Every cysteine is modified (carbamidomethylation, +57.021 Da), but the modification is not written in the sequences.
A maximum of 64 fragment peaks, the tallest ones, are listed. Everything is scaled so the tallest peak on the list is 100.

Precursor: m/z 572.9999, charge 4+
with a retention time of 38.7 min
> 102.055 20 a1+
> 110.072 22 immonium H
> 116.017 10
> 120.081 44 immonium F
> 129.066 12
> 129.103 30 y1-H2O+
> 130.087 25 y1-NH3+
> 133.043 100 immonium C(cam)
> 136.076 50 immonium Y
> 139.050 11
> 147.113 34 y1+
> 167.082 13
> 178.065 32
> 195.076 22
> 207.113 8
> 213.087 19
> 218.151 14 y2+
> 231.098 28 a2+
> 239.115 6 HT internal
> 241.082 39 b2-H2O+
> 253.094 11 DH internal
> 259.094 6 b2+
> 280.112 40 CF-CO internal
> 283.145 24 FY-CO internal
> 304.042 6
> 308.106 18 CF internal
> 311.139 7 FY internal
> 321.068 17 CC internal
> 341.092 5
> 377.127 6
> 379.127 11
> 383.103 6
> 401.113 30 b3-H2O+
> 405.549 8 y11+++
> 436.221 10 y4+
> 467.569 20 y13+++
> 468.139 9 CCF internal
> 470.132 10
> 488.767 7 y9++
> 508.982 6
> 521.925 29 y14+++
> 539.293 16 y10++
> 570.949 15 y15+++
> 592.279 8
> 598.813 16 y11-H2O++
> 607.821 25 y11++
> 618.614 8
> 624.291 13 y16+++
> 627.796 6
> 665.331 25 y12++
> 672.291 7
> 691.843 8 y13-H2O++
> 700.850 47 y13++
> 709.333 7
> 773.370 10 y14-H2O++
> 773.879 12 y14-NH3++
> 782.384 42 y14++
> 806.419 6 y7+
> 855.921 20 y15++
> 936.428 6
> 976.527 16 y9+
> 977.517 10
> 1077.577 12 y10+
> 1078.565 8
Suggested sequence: EECCFYADHTGLVRDSMAK (confident)
Modified residues: only the fixed ones
Calculated mass: 2287.9660 Da
Precursor mass error: +2.0 ppm
Share of listed intensity explained: 80%
Bonds covered: 13 of 18
Residues whose order the peaks leave open: G11-L12, V13-D15, S16-M17

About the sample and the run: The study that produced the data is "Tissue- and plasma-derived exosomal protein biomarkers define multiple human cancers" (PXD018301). The study's record names Homo sapiens and Mus musculus. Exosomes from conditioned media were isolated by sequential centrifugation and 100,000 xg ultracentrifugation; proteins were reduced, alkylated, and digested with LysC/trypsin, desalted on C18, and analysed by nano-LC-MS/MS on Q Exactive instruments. Sample conditions: strain: AsPC-1 (pancreatic cancer cell line); material: exosomes from cell culture supernatant; extract: sequential ultracentrifugation, tryptic digest. Digestion: trypsin. Fragmentation by HCD.